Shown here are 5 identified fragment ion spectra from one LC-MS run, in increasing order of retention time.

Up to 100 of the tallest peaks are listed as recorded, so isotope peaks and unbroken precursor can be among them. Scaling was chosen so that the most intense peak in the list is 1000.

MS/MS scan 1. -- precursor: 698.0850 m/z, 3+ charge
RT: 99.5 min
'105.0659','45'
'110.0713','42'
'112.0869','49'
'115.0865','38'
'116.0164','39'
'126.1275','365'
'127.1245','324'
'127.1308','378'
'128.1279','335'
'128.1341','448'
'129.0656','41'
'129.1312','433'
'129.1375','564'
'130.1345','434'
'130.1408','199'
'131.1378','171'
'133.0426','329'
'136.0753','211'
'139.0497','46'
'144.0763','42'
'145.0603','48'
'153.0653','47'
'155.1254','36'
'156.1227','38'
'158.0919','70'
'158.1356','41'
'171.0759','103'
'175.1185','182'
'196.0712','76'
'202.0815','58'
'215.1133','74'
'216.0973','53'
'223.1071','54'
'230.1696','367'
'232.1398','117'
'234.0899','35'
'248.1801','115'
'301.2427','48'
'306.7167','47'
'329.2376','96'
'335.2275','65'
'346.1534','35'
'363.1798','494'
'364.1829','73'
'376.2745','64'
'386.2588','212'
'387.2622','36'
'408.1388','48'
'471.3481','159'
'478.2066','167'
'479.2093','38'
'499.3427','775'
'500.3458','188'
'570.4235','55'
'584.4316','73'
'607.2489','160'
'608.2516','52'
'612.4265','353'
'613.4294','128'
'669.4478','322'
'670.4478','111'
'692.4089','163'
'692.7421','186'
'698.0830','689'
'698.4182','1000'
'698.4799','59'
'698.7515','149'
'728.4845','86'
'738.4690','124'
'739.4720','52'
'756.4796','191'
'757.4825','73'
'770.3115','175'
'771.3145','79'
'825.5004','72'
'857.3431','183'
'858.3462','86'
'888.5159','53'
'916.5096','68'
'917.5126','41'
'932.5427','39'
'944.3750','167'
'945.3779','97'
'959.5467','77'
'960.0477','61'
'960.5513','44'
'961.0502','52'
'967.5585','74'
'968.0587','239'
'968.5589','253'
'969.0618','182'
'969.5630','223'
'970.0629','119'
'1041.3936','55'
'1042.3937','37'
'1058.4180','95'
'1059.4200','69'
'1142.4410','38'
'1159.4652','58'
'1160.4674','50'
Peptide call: [+229.1629]-GEMTALREELK[+229.1629]K[+229.1629]
Match probability: 90%
What each peak is:
  376.27 y1 +K[+229.1629]
  692.41 precursor-NH3+++
  698.08 precursor+++
  112.09 immonium R-NH3
  230.17 whole tag
  126.13 reporter
  127.12 reporter
  127.13 reporter
  128.13 reporter
  128.13 reporter
  129.13 reporter
  129.14 reporter
  130.13 reporter
  130.14 reporter
  131.14 reporter
  692.74 precursor-NH3+++ iso1
  698.42 precursor+++ iso1
  698.75 precursor+++ iso2

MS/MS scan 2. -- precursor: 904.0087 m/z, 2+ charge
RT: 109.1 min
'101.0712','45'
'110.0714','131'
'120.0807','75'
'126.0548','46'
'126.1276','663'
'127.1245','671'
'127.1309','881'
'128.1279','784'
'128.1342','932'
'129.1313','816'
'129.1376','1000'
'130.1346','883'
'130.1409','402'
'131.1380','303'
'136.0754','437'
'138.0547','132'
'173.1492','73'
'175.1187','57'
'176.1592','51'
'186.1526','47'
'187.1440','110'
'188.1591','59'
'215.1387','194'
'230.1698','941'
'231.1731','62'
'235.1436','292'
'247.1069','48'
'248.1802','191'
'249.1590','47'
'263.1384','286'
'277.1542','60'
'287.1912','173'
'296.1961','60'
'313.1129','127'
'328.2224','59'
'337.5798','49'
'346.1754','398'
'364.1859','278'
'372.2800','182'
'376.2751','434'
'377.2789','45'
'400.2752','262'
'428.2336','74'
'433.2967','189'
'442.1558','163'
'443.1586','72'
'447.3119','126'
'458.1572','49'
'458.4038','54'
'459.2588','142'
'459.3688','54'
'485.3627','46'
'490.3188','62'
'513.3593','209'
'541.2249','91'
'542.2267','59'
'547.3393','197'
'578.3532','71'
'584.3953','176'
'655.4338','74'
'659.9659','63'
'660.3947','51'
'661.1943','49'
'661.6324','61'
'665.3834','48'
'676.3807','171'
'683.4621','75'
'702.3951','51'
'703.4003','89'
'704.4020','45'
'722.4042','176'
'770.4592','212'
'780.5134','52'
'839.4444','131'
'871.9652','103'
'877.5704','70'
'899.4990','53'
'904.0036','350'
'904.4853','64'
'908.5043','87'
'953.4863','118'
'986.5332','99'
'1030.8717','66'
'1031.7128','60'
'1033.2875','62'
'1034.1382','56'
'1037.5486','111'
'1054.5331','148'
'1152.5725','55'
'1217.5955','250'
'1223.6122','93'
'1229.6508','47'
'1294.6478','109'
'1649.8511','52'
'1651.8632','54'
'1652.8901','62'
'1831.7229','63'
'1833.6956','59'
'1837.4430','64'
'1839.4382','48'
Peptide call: [+229.1629]-GILAADESVGSMAK[+229.1629]
Match probability: 99%
What each peak is:
  376.28 y1 +K[+229.1629]
  447.31 y2 +A
  578.35 y3 +M
  665.38 y4 +S
  722.40 y5 +G
  908.50 y7 +SV
  1037.55 y8 +E
  1152.57 y9 +D
  1223.61 y10 +A
  1294.65 y11 +A
  287.19 b1 +[+229.1629]-G
  400.28 b2 +I
  513.36 b3 +L
  584.40 b4 +A
  655.43 b5 +A
  770.46 b6 +D
  899.50 b7 +E
  986.53 b8 +S
  1229.65 b11 +VGS
  372.28 a2
  485.36 a3
  904.00 precursor++
  230.17 whole tag
  126.13 reporter
  127.12 reporter
  127.13 reporter
  128.13 reporter
  128.13 reporter
  129.13 reporter
  129.14 reporter
  130.13 reporter
  130.14 reporter
  131.14 reporter
  231.17 whole tag iso1
  377.28 y1 iso1

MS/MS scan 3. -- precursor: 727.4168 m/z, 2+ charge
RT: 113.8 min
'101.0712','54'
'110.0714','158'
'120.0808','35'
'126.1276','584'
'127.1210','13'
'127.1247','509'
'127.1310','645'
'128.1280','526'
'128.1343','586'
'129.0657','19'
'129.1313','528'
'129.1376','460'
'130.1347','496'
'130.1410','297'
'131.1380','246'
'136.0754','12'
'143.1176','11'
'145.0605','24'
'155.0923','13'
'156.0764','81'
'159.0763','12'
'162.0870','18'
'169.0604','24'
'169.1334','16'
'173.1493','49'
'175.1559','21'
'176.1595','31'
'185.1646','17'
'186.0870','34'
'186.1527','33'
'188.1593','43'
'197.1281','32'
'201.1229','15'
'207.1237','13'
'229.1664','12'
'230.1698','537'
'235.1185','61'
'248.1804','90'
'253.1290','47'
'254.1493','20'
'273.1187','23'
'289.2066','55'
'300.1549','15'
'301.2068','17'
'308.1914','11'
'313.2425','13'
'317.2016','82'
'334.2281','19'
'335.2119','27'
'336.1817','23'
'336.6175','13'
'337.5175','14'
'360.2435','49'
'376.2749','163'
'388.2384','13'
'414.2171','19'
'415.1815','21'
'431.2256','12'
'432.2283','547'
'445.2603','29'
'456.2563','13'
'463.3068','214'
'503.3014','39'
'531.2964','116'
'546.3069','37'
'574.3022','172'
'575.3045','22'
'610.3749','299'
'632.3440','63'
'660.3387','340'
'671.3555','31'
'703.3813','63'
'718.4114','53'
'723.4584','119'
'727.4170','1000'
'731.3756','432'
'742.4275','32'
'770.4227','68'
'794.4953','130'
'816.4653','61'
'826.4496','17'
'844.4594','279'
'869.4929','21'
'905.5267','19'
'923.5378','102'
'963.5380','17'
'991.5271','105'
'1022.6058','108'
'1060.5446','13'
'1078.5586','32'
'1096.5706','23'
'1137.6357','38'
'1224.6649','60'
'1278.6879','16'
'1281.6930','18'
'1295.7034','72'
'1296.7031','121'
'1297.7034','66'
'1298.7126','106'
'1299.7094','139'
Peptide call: [+229.1629]-SDVEAIFSK[+229.1629]
Match probability: 99%
What each peak is:
  376.27 y1 +K[+229.1629]
  463.31 y2 +S
  610.37 y3 +F
  723.46 y4 +I
  794.50 y5 +A
  923.54 y6 +E
  1022.61 y7 +V
  1137.64 y8 +D
  317.20 b1 +[+229.1629]-S
  432.23 b2 +D
  531.30 b3 +V
  660.34 b4 +E
  731.38 b5 +A
  844.46 b6 +I
  991.53 b7 +F
  1078.56 b8 +S
  905.53 y6-H2O
  414.22 b2-H2O
  826.45 b6-H2O
  1060.54 b8-H2O
  289.21 a1
  503.30 a3
  632.34 a4
  703.38 a5
  816.47 a6
  963.54 a7
  718.41 precursor-H2O++
  727.42 precursor++
  300.15 internal-VEA
  415.18 internal-DVEA
  120.08 immonium F
  230.17 whole tag
  126.13 reporter
  127.12 reporter
  127.12 reporter
  127.13 reporter
  128.13 reporter
  128.13 reporter
  129.13 reporter
  129.14 reporter
  130.13 reporter
  130.14 reporter
  131.14 reporter

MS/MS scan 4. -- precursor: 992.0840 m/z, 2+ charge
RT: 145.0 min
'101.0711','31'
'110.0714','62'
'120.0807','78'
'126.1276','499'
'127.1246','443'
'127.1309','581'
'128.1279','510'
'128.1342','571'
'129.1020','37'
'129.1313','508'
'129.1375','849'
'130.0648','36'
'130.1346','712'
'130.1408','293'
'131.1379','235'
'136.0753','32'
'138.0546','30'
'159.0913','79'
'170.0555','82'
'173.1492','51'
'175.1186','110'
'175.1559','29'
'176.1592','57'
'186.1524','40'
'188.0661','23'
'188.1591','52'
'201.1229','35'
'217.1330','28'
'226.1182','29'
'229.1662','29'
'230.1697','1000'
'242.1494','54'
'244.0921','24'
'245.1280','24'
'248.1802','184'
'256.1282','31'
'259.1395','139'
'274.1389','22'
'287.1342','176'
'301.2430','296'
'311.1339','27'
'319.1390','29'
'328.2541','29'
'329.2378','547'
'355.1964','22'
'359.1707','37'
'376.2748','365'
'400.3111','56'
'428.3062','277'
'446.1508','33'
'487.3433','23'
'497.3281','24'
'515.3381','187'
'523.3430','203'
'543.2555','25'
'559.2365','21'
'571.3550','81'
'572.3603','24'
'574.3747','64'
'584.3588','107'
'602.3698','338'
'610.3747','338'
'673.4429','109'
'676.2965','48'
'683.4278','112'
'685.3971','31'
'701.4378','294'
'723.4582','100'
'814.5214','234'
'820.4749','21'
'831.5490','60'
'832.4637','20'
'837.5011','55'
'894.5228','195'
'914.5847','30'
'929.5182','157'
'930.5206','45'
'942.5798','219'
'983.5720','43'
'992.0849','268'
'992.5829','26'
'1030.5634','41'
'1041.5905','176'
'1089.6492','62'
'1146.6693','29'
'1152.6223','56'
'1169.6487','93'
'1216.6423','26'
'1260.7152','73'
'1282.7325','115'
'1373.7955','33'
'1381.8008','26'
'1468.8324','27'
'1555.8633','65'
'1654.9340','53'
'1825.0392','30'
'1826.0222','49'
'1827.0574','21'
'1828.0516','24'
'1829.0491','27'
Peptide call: [+229.1629]-VVSSVLQFGNISFK[+229.1629]
Match probability: 99%
What each peak is:
  376.27 y1 +K[+229.1629]
  523.34 y2 +F
  610.37 y3 +S
  723.46 y4 +I
  837.50 y5 +N
  894.52 y6 +G
  1041.59 y7 +F
  1169.65 y8 +Q
  1282.73 y9 +L
  1381.80 y10 +V
  1468.83 y11 +S
  1555.86 y12 +S
  1654.93 y13 +V
  329.24 b1 +[+229.1629]-V
  428.31 b2 +V
  515.34 b3 +S
  602.37 b4 +S
  701.44 b5 +V
  814.52 b6 +L
  942.58 b7 +Q
  1089.65 b8 +F
  1146.67 b9 +G
  1260.72 b10 +N
  1373.80 b11 +I
  820.47 y5-NH3
  1152.62 y8-NH3
  497.33 b3-H2O
  584.36 b4-H2O
  683.43 b5-H2O
  301.24 a1
  400.31 a2
  487.34 a3
  574.37 a4
  673.44 a5
  914.58 a7
  983.57 precursor-NH3++
  992.08 precursor++
  201.12 internal-IS
  242.15 internal-LQ
  256.13 internal-VSS-H2O
  274.14 internal-VSS
  319.14 internal-FGN
  101.07 immonium Q
  120.08 immonium F
  230.17 whole tag
  126.13 reporter
  127.12 reporter
  127.13 reporter
  128.13 reporter
  128.13 reporter
  129.13 reporter
  129.14 reporter
  130.13 reporter
  130.14 reporter
  131.14 reporter
  992.58 precursor++ iso1

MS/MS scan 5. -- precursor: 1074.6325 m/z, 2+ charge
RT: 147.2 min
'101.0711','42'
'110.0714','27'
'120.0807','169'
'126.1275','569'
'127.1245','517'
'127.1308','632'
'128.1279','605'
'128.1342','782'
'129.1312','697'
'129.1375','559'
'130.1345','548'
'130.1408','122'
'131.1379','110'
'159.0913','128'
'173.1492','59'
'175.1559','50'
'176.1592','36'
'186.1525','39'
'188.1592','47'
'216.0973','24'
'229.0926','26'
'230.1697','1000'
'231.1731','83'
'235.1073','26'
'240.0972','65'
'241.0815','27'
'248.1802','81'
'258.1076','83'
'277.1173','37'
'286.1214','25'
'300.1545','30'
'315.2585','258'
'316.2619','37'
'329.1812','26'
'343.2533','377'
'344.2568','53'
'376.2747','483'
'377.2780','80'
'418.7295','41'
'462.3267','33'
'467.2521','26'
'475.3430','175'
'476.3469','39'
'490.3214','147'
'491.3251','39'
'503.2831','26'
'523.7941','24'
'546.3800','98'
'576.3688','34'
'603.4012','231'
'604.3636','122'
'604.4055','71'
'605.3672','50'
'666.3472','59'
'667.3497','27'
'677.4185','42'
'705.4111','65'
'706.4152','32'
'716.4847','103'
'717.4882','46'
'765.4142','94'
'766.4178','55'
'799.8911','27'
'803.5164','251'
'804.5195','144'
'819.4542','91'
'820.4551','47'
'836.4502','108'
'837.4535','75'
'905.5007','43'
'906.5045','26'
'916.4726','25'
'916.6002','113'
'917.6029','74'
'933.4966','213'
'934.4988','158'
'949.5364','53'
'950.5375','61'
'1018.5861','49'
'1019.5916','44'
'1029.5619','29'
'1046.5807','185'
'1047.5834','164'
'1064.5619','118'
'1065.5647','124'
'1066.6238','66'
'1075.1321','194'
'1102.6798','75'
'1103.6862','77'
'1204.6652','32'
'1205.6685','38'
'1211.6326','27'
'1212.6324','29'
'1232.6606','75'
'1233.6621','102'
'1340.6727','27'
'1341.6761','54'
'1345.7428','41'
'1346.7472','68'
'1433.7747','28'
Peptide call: [+229.1629]-IFNTNNLWISLGAVK[+229.1629]
Match probability: 99%
What each peak is:
  376.27 y1 +K[+229.1629]
  475.34 y2 +V
  546.38 y3 +A
  603.40 y4 +G
  716.48 y5 +L
  803.52 y6 +S
  916.60 y7 +I
  1102.68 y8 +W
  343.25 b1 +[+229.1629]-I
  490.32 b2 +F
  604.36 b3 +N
  705.41 b4 +T
  819.45 b5 +N
  933.50 b6 +N
  1046.58 b7 +L
  1232.66 b8 +W
  1345.74 b9 +I
  916.47 b6-NH3
  1029.56 b7-NH3
  315.26 a1
  462.33 a2
  576.37 a3
  677.42 a4
  905.50 a6
  1018.59 a7
  1204.67 a8
  216.10 internal-NT
  229.09 internal-NN
  329.18 internal-SLGA
  120.08 immonium F
  159.09 immonium W
  230.17 whole tag
  126.13 reporter
  127.12 reporter
  127.13 reporter
  128.13 reporter
  128.13 reporter
  129.13 reporter
  129.14 reporter
  130.13 reporter
  130.14 reporter
  131.14 reporter
  231.17 whole tag iso1
  316.26 a1 iso1
  344.26 b1 iso1
  377.28 y1 iso1
  476.35 y2 iso1
  491.33 b2 iso1
  604.41 y4 iso1
  605.37 b3 iso1
  706.42 b4 iso1
  717.49 y5 iso1
  804.52 y6 iso1
  820.46 b5 iso1
  906.50 a6 iso1
  917.60 y7 iso1
  934.50 b6 iso1
  1019.59 a7 iso1
  1047.58 b7 iso1
  1103.69 y8 iso1
  1205.67 a8 iso1
  1233.66 b8 iso1

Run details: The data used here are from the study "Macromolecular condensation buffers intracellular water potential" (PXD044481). Organism: Mus musculus. Sample details: material: primary lung fibroblasts; tmt channels: control, hypoosmotic, hyperosmotic, low temperature, high temperature (duplicates) mixed in one run. Digestion: trypsin. MS instrument: Q Exactive | fragmentation: HCD.